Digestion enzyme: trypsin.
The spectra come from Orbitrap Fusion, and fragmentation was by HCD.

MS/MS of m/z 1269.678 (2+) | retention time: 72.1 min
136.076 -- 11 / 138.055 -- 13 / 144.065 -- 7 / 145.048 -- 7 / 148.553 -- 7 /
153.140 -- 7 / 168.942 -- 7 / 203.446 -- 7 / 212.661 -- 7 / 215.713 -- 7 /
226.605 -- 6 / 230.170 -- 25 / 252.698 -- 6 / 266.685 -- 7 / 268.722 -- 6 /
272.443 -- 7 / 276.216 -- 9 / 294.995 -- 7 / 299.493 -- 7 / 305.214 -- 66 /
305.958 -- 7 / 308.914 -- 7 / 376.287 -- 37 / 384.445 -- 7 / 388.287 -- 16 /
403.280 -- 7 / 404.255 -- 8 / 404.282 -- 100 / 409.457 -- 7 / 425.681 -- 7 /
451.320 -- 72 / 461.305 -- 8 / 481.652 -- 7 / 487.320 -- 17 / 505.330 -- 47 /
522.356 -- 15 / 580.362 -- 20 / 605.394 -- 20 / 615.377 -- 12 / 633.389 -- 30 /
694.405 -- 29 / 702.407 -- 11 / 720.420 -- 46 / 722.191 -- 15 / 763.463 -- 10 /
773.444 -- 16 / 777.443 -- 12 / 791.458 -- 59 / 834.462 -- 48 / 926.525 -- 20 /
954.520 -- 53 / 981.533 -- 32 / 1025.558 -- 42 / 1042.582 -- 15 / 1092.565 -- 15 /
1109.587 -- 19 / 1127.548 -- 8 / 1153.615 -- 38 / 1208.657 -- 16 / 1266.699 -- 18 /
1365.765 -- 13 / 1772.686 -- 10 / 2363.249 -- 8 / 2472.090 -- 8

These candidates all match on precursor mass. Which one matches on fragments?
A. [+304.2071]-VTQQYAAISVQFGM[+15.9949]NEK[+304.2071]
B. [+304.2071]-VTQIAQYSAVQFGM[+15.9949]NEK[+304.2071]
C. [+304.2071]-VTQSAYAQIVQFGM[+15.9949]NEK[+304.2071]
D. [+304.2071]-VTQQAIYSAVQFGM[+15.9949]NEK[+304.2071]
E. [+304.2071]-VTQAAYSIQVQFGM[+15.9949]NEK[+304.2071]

C ([+304.2071]-VTQSAYAQIVQFGM[+15.9949]NEK[+304.2071]). Matches (b and y ions) = 8 for A, 8 for B, 13 for C, 8 for D and 9 for E.

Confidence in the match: confident
Matched peaks: 136.076 (Y immonium) | 305.214 (cleaved tag) | 376.287 (a(1)+) | 404.282 (b(1)+) | 451.320 (y(1)+) | 487.320 (b(2)-H2O+) | 505.330 (b(2)+) | 580.362 (y(2)+) | 605.394 (a(3)+) | 615.377 (b(3)-H2O+) | 633.389 (b(3)+) | 694.405 (y(3)+) | 702.407 (b(4)-H2O+) | 720.420 (b(4)+) | 763.463 (a(5)+) | 773.444 (b(5)-H2O+) | 777.443 (y(4)-CH4SO+) | 791.458 (b(5)+) | 834.462 (y(5)-CH4SO+) | 926.525 (a(6)+) | 954.520 (b(6)+) | 981.533 (y(6)-CH4SO+) | 1025.558 (b(7)+) | 1109.587 (y(7)-CH4SO+) | 1153.615 (b(8)+) | 1208.657 (y(8)-CH4SO+) | 1266.699 (b(9)+) | 1365.765 (b(10)+)